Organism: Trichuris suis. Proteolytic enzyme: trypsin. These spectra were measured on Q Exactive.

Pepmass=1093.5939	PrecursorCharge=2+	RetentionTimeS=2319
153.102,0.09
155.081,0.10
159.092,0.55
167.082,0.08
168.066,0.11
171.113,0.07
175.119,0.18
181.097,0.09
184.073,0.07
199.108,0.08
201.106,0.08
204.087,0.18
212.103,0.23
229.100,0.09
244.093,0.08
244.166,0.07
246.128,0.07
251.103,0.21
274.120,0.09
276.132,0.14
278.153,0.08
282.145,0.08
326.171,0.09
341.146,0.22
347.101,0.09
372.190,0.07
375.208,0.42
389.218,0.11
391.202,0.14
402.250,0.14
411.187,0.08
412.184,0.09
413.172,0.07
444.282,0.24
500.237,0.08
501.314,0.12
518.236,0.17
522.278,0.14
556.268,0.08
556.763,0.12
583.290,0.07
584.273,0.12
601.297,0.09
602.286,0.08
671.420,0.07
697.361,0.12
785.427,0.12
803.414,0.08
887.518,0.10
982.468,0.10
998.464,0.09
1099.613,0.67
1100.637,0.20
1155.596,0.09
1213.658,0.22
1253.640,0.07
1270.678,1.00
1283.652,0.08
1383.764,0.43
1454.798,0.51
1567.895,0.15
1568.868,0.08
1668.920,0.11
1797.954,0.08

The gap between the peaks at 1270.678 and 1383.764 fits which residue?
The difference is 113.086, which corresponds to leucine or isoleucine (L/I), residue mass 113.084.

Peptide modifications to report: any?
None.

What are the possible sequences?
* QFIETLALGNPTTEAVVLNR | 0.99

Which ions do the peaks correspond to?
* 171.113 = int(LG)
* 175.119 = y1
* 181.097 = int(PT-H2O)
* 199.108 = int(PT)
* 212.103 = int(NP)
* 276.132 = b2
* 372.190 = b3-NH3
* 389.218 = b3
* 402.250 = y3
* 500.237 = int(PTTEA)
* 501.314 = y4
* 601.297 = b5-H2O
* 602.286 = b5-NH3
* 671.420 = y6
* 785.427 = b7-H2O
* 1099.613 = y10
* 1213.658 = y11
* 1253.640 = y12-NH3
* 1270.678 = y12
* 1383.764 = y13
* 1454.798 = y14
* 1567.895 = y15
* 1668.920 = y16
* 1797.954 = y17

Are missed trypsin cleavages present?
It has none.

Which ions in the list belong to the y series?
y1, y3, y4, y6, y10, y11, y12, y13, y14, y15, y16 and y17.

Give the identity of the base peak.
Ion y12 is the peak at m/z 1270.678: the last 12 residues (GNPTTEAVVLNR), charge 1+.

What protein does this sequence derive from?
CHK kinase-like domain-containing protein (M513_03412, A0A085MEL8), residues 430 to 449 (shared; other genes: 1).